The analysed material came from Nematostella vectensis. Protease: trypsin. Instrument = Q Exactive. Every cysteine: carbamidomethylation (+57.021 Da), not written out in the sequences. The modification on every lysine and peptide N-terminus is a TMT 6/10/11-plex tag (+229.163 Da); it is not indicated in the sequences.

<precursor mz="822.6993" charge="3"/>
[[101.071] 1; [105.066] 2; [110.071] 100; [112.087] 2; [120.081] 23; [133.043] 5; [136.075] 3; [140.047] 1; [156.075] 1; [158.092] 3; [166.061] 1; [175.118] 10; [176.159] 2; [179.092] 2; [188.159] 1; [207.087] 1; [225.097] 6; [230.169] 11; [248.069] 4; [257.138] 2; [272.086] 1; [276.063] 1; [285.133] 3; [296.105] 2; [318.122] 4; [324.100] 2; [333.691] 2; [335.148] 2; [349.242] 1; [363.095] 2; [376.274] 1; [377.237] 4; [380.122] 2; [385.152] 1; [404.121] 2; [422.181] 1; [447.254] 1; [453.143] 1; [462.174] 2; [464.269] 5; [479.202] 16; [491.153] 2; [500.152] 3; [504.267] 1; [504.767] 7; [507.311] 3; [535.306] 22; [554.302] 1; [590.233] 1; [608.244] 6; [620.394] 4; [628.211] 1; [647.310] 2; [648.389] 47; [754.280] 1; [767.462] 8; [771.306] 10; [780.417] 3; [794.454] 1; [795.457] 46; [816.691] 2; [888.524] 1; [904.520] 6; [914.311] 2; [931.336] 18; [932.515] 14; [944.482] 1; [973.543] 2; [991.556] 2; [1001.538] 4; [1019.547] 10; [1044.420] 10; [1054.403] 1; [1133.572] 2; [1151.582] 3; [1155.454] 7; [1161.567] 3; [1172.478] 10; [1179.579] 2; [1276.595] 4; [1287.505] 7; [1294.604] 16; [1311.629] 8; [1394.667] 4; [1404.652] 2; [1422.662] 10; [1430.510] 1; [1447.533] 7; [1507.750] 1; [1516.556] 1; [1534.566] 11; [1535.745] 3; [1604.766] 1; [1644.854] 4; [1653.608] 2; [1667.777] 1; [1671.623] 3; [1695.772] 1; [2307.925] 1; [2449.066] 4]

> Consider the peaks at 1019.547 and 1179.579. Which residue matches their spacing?
The observed gap, 160.032, agrees with the residue mass of cysteine (C) with carbamidomethylation, 160.031.

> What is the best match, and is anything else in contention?
  FSALFHSCDQLCYEGSCR, probability 99%

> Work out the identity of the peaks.
101.071 (immonium Q) | 110.071 (immonium H) | 112.087 (immonium R-NH3) | 120.081 (immonium F) | 133.043 (immonium C(cam)) | 136.075 (immonium Y) | 158.092 (y1-NH3) | 175.118 (y1) | 207.087 (HS-H2O internal) | 225.097 (HS internal) | 230.169 (whole tag) | 248.069 (SC internal) | 257.138 (FH-CO internal) | 276.063 (CD internal) | 285.133 (FH internal) | 296.105 (CY-CO internal) | 318.122 (y2-NH3) | 324.100 (CY internal) | 335.148 (y2) | 349.242 (a1) | 363.095 (SCD internal) | 377.237 (b1) | 404.121 (CDQ internal) | 422.181 (y3) | 453.143 (CYE internal) | 462.174 (y4-NH3) | 464.269 (b2) | 479.202 (y4) | 491.153 (SCDQ internal) | 500.152 (HSCD internal) | 507.311 (a3) | 535.306 (b3) | 590.233 (y5-H2O) | 608.244 (y5) | 620.394 (a4) | 648.389 (b4) | 754.280 (y6-NH3) | 767.462 (a5) | 771.306 (y6) | 795.457 (b5) | 816.691 (p-H2O+++) | 904.520 (a6) | 914.311 (y7-NH3) | 931.336 (y7) | 932.515 (b6) | 991.556 (a7) | 1001.538 (b7-H2O) | 1019.547 (b7) | 1044.420 (y8) | 1151.582 (a8) | 1155.454 (y9-NH3) | 1161.567 (b8-H2O) | 1172.478 (y9) | 1179.579 (b8) | 1276.595 (b9-H2O) | 1287.505 (y10) | 1294.604 (b9) | 1394.667 (a10) | 1404.652 (b10-H2O) | 1422.662 (b10) | 1430.510 (y11-NH3) | 1447.533 (y11) | 1507.750 (a11) | 1516.556 (y12-H2O) | 1534.566 (y12) | 1535.745 (b11) | 1653.608 (y13-H2O) | 1667.777 (a12) | 1671.623 (y13) | 1695.772 (b12)